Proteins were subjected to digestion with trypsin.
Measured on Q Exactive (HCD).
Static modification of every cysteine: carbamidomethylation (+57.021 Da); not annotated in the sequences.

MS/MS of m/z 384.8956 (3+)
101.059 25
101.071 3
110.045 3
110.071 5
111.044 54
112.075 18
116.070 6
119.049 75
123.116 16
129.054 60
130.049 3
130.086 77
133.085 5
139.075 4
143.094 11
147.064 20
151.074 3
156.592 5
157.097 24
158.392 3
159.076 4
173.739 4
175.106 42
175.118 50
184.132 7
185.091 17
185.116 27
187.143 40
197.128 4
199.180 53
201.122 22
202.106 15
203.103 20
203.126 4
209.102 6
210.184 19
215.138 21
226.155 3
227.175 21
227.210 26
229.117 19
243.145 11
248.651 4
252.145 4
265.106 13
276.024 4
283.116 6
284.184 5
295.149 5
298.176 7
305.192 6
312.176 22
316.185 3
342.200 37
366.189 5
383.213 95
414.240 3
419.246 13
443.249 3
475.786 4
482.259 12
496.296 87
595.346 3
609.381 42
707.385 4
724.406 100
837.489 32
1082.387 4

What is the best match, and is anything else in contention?
TTLLDILAHR
Assignment confidence: almost certain
Lower-ranked matches: none close

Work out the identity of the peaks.
* 110.071 = Imm-H
* 156.592 = y2^2
* 175.106 = a2
* 175.118 = y1
* 185.091 = b2-H2O
* 187.143 = TL-CO internal
* 197.128 = TL-H2O internal
* 199.180 = LL-CO internal
* 201.122 = LD-CO internal
* 203.103 = b2
* 209.102 = AH internal
* 215.138 = TL internal
* 227.175 = LL internal
* 229.117 = LD internal
* 248.651 = y4^2
* 295.149 = y2-NH3
* 298.176 = b3-H2O
* 305.192 = y5^2
* 312.176 = y2
* 316.185 = b3
* 342.200 = LLD internal
* 366.189 = y3-NH3
* 383.213 = y3
* 419.246 = y7^2
* 443.249 = TLLD internal
* 475.786 = y8^2
* 496.296 = y4
* 609.381 = y5
* 707.385 = y6-NH3
* 724.406 = y6
* 837.489 = y7